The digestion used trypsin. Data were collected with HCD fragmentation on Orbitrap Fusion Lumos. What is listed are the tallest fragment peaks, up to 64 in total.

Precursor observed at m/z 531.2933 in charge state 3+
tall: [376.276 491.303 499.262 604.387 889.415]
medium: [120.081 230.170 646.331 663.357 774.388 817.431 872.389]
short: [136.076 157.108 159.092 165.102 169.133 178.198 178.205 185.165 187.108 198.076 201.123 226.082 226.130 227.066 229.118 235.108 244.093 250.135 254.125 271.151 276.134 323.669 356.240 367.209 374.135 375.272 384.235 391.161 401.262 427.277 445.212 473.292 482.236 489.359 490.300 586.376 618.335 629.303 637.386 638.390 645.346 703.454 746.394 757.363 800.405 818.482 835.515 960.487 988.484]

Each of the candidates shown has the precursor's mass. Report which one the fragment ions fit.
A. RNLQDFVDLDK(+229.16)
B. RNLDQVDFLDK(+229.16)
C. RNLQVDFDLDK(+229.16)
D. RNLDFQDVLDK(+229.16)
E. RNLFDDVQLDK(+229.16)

Pick D, RNLDFQDVLDK(+229.16). Counting the matched b and y ions gives 8 for A, 8 for B, 6 for C, 15 for D and 8 for E.

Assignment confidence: almost certain, 99%
Marked peaks:
376.276  y1
491.303  y2
604.387  y3
703.454  y4
818.482  y5
271.151  b2
384.235  b3
499.262  b4
250.135  b4++
646.331  b5
323.669  b5++
774.388  b6
889.415  b7
445.212  b7++
988.484  b8
473.292  y2-H2O
586.376  y3-H2O
254.125  b2-NH3
367.209  b3-NH3
482.236  b4-NH3
629.303  b5-NH3
757.363  b6-NH3
872.389  b7-NH3
356.240  a3
618.335  a5
746.394  a6
960.487  a8
201.123  int(LD-CO)
229.118  int(LD)
244.093  int(QD)
276.134  int(FQ)
391.161  int(DFQ)
120.081  immonium F
230.170  intact tag